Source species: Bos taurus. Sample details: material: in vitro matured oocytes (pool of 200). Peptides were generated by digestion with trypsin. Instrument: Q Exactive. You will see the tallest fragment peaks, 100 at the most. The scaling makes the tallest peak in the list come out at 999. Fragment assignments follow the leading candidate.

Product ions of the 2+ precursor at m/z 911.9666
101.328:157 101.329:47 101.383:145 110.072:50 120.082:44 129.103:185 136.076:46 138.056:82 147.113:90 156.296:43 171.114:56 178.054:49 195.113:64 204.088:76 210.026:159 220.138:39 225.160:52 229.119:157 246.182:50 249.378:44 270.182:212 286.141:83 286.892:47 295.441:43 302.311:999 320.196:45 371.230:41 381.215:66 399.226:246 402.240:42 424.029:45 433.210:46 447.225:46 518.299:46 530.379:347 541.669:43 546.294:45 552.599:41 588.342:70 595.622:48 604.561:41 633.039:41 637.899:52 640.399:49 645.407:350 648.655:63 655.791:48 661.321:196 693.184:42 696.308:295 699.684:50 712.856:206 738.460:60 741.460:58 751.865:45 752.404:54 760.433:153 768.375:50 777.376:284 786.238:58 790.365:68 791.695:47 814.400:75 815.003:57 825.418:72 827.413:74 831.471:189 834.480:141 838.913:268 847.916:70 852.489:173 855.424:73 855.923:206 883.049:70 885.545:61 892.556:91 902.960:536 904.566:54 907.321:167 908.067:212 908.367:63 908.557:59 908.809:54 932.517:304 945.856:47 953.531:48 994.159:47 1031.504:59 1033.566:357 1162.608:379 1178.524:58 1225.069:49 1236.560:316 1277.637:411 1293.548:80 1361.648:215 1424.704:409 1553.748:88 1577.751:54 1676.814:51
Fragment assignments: 902.960 [precursor-H2O++]; 1277.637 [y11]; 1424.704 [y12]; 1162.608 [y10]; 1033.566 [y9]; 645.407 [y5]; 530.379 [y4]; 932.517 [y8]; 777.376 [y13++]; 838.913 [b15++]; 399.226 [b4]; 270.182 [b3]; 712.856 [y12++]; 661.321 [b6]; 831.471 [y7]; 129.103 [y1-H2O]; 229.119 [int(VE)]; 760.433 [y6]; 147.113 [y1]; 1553.748 [y13]; 286.141 [int(GVE)]; 1293.548 [b12]; 855.424 [y15++]; 790.365 [b7]; 381.215 [b4-H2O]; 1178.524 [b11]; 171.114 [b2]; 1577.751 [b14]; 1676.814 [b15]; 768.375 [y13-H2O++]; 246.182 [y2]; 518.299 [a5]; 433.210 [int(GVEF)]; 546.294 [b5]; 120.082 [immonium F]; 371.230 [a4]
Putative IDs: {"LGVEFDETTADDRKVK": 0.99}
Modifications: none; Matched intensity: 51%; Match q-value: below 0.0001; Neutral mass: 1821.919 Da